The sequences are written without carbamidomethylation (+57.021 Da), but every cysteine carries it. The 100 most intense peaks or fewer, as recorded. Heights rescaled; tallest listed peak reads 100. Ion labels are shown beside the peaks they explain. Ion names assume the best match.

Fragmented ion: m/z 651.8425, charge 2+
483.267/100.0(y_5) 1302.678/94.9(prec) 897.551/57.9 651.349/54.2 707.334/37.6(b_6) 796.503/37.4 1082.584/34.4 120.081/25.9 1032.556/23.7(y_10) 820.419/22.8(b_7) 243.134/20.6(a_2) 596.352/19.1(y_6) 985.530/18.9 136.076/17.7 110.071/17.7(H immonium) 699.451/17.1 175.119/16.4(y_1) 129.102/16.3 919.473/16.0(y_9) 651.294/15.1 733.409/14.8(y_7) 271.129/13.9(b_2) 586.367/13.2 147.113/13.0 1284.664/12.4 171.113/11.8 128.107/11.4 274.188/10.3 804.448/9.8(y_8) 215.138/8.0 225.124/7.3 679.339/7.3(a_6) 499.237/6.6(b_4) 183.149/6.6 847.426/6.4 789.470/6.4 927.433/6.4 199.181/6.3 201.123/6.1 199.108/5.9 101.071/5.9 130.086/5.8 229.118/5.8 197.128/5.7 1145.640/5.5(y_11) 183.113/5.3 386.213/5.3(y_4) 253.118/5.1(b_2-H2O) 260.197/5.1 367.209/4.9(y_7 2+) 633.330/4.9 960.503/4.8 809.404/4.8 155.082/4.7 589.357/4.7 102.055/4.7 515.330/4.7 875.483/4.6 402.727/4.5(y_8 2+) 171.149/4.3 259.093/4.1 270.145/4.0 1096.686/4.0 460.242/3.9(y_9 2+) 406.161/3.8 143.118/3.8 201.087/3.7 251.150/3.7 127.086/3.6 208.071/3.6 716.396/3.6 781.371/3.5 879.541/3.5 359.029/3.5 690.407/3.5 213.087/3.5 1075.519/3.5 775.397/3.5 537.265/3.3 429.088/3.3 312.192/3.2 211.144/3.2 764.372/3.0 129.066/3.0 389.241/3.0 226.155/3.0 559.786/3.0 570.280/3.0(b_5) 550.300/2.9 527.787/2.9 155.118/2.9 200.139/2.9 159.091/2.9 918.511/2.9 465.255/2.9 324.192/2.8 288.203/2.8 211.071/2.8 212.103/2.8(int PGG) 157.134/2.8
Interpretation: [Acetyl]-DLLDAHIPPGGR (likely, 80%)
Observed mass: 1301.670 Da

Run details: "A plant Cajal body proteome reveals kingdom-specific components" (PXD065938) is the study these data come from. Origin (species): Nicotiana benthamiana. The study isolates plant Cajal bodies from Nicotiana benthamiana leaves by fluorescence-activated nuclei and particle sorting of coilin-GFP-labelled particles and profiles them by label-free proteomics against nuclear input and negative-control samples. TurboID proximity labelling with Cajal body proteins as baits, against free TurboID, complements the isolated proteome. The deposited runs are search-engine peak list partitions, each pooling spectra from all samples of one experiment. Recorded for this sample: material: leaf nuclear fractions and isolated Cajal bodies; extract: fluorescence-activated sorted nuclei and particles, crosslink reversed; method: label-free, Orbitrap Exploris 480, top20 HCD; pooled peak list. Protein digestion was performed with trypsin. These are deconvoluted peaks, so an ion of higher charge, the precursor included, can appear at its 1+ m/z.